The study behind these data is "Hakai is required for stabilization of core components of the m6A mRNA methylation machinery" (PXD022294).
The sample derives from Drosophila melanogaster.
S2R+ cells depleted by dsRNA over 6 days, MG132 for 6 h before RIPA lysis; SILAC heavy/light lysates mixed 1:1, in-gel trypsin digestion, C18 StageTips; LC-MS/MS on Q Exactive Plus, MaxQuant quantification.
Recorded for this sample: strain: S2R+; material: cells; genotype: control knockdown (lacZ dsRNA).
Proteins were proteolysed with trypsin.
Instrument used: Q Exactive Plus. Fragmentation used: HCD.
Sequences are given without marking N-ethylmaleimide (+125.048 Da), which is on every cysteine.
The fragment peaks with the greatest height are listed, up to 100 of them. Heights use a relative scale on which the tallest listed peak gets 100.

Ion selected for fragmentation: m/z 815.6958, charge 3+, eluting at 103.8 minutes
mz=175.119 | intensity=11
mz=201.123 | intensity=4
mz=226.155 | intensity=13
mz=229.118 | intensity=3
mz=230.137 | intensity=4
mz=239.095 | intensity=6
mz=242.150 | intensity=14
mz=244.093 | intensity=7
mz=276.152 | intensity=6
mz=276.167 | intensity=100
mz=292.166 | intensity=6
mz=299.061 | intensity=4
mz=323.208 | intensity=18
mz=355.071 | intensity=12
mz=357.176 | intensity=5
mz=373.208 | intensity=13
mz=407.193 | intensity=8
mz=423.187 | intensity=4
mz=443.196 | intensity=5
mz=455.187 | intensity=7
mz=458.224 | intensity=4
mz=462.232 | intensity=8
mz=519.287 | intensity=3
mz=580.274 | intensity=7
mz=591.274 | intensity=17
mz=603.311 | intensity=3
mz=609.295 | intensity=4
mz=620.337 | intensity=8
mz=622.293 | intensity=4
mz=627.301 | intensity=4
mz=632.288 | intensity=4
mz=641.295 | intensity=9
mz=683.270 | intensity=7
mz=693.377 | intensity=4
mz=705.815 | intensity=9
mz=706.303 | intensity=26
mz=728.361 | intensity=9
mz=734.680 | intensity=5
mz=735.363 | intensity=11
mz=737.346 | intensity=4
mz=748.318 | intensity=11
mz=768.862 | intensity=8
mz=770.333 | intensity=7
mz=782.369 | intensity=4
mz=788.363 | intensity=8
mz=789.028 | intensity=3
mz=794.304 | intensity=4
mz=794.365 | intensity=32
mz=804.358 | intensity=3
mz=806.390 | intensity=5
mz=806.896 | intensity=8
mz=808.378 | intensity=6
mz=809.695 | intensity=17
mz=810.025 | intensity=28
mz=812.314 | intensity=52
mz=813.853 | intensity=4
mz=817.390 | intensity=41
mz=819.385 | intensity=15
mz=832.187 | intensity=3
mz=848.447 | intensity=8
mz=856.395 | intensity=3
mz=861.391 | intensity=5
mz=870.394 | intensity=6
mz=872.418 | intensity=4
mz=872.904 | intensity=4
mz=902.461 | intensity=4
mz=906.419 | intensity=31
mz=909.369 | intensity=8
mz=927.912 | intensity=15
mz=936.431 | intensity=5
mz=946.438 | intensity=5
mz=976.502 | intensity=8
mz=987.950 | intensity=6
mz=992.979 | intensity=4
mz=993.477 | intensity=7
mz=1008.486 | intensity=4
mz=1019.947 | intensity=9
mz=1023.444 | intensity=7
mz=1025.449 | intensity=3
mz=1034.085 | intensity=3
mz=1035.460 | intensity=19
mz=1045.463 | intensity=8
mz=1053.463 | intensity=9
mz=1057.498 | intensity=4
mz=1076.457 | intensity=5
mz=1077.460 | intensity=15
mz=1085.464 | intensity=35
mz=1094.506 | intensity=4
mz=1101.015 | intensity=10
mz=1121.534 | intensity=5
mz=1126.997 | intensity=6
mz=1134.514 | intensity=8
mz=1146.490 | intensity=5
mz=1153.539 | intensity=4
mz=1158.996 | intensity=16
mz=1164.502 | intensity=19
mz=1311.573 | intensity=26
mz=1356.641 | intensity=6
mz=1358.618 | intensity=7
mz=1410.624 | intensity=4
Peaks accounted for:
175.119  y1 +R
276.167  y2 +T
462.232  y4 +AD
591.274  y5 +E
706.303  y6 +D
819.385  y7 +L
906.419  y8 +S
1035.460  y9 +E
1164.502  y10 +E
1311.573  y11 +F
768.862  y13^2 +PK
817.390  y14^2 +P
946.438  y16^2 +EE
1019.947  y17^2 +M[+15.9949]
1077.460  y18^2 +D
1158.996  y19^2 +Y
292.166  b2 +KY
407.193  b3 +D
683.270  b5 +M[+15.9949]E
812.314  b6 +E
909.369  b7 +P
455.187  b7^2
1134.514  b9 +PK
641.295  b10^2 +F
1410.624  b11 +E
705.815  b11^2
770.333  b12^2 +E
813.853  b13^2 +S
870.394  b14^2 +L
927.912  b15^2 +D
1085.464  b18^2 +EAD
1146.490  y10-H2O
808.378  y14-H2O^2
872.904  y15-H2O^2
987.950  y17-CH4SO^2
1045.463  y18-CH4SO^2
1126.997  y19-CH4SO^2
748.318  b6-CH4SO
794.304  b6-H2O
632.288  b10-H2O^2
861.391  b14-H2O^2
1076.457  b18-H2O^2
794.365  p-CH4SO^3
809.695  p-H2O^3
810.025  p-NH3^3
201.123  internal SL
226.155  internal PK
229.118  internal LD
323.208  internal PPK
728.361  internal PPKFEE
Possible sequences:
  KYDM[+15.9949]EEPPKFEESLDEADTR: near certain, 99%
Modifications: oxidation on M4 | Precursor error: -1.4 ppm | Matched intensity: 72% | Residues whose order the peaks leave open: P8-K9, A17-D18